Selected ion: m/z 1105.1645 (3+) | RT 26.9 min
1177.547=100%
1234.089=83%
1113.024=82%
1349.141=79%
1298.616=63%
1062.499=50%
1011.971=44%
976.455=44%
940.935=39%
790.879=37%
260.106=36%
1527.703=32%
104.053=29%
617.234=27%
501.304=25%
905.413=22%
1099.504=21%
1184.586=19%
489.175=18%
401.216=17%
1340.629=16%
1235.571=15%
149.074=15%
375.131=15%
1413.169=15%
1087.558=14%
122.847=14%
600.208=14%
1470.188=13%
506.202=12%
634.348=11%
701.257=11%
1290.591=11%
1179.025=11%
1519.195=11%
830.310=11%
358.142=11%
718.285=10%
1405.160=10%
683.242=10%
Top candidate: MQDNQTELETTAAANDTSCSCPSARELAVTR
ID confidence: 0.90
Modifications: none
Elemental formula: C130H217N41O54S3
Monoisotopic mass: 3312.4657 Da
Precursor mass error: +1.8 ppm
Share of listed intensity explained: 82%
Bonds covered: 14 of 30
Protein match: DUF883 domain-containing protein (Amuc_0162, B2ULW2)
Position in protein: 1-31
Organism: Akkermansia muciniphila
Neutral mass: 3312.472 Da
Fragment assignments: 104.053 [immonium M], 260.106 [b(2)], 375.131 [b(3)], 489.175 [b(4)], 600.208 [b(5)-NH3], 617.234 [b(5)], 701.257 [b(6)-NH3], 718.285 [b(6)], 790.879 [y(15)^2], 830.310 [b(7)-NH3], 905.413 [y(17)^2], 940.935 [y(18)^2], 976.455 [y(19)^2], 1011.971 [y(20)^2], 1062.499 [y(21)^2], 1099.504 [parent-NH3^3], 1113.024 [y(22)^2], 1177.547 [y(23)^2], 1234.089 [y(24)^2], 1298.616 [y(25)^2], 1340.629 [y(26)-NH3^2], 1349.141 [y(26)^2], 1413.169 [y(27)^2], 1470.188 [y(28)^2], 1519.195 [y(29)-NH3^2], 1527.703 [y(29)^2]

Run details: The sample material stems from Akkermansia muciniphila ATCC BAA-835. Sample details: strain: MucT (ATCC BAA-835); material: cells; medium: basal medium; treatment: vehicle control; time: 21 h. Proteins were proteolysed with trypsin. The instrument was Orbitrap Exploris 480, and the fragmentation method was HCD.